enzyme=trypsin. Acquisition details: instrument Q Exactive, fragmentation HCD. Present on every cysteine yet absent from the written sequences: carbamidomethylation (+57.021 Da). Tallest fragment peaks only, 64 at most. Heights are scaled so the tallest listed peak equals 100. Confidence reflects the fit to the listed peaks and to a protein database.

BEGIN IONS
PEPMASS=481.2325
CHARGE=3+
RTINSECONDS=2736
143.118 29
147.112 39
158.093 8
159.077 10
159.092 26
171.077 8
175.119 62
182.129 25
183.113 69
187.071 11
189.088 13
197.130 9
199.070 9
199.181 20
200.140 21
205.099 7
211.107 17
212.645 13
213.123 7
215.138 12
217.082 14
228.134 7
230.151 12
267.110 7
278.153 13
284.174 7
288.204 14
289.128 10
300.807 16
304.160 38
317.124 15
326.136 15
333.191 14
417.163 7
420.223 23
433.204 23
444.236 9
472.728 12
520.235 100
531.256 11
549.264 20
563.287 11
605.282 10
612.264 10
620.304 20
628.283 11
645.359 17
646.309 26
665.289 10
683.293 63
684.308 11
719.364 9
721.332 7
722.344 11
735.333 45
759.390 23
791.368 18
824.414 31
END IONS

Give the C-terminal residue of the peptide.
Arginine (R)

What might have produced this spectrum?
TKVDSDLYSEER (0.99)

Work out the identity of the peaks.
y1-NH3 158.09
y1 175.12
b2-NH3 213.12
b2 230.15
y2 304.16
int VDSD 417.16
y3 433.20
y4 520.24
b6-H2O 628.28
b6 646.31
y5-H2O 665.29
y5 683.29
b7 759.39
Probably co-isolated: QVDAESWK, charge 2, m/z 481.73; its peaks: y1 147.11, b2 228.13, y2 333.19, y3 420.22, y4 549.26, y5 620.30, y6 735.33